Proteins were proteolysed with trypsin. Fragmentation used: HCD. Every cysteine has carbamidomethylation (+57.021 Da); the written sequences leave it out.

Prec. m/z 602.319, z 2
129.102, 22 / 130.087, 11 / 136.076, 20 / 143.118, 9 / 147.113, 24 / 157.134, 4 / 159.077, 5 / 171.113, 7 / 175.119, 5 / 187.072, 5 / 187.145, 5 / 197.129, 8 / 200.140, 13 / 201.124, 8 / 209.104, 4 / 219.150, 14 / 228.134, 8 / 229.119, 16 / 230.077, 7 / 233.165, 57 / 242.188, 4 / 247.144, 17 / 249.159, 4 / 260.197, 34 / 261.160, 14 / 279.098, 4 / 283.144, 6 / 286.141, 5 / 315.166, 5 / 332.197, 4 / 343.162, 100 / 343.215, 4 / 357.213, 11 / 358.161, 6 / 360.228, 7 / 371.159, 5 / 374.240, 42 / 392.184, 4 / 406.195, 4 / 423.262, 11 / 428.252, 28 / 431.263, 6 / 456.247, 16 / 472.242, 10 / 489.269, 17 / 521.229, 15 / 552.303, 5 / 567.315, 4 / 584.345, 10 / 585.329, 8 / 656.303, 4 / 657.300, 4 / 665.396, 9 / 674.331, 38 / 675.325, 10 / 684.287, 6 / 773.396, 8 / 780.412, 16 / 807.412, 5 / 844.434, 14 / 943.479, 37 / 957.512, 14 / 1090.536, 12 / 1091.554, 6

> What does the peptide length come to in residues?
A total of 9 residues.

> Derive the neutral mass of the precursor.
The expression (m/z − 1.00728) × 2 evaluates to 1202.623 Da.

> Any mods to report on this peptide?
None.

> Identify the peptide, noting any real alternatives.
LFYDIEYIK, 99%

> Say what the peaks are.
y(1)-H2O at 129.10, y(1)-NH3 at 130.09, Imm-Y at 136.08, y(1) at 147.11, a(2) at 233.17, y(2)-H2O at 242.19, y(2) at 260.20, b(2) at 261.16, internal-DIE at 358.16, internal-YDI at 392.18, internal-IEY at 406.20, y(3) at 423.26, y(7)++ at 472.24, y(4) at 552.30, y(6) at 780.41, y(7) at 943.48, y(8) at 1090.54

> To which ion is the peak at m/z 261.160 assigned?
The signal at m/z 261.160 is annotated b(2): the first 2 residues (LF), charge 1+.

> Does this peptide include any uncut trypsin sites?
None.

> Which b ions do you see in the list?
b2.